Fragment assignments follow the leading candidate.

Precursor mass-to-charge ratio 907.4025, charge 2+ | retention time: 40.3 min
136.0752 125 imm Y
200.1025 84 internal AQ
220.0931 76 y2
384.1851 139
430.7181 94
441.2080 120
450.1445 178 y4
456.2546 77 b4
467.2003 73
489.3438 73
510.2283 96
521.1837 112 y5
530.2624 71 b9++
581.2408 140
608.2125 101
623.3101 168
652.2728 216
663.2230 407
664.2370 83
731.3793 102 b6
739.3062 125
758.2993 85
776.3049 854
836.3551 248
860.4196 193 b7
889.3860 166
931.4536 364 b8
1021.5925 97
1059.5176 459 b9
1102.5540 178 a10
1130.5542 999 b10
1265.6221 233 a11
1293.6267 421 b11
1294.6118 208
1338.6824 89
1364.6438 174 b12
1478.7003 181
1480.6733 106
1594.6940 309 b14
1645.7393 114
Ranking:
  RAVEFQEAQAYADDNS, probability 99%
Calculated mass: 1812.7915 Da
Precursor error: -0.6 ppm
Matched intensity: 51%
Bond coverage: 9 of 15
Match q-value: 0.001
Measured neutral mass: 1812.790 Da

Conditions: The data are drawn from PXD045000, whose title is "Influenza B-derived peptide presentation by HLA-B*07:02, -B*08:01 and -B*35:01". The sample was obtained from Homo sapiens. Take into account that no protease digestion was applied to these peptides. Spectra from Q Exactive.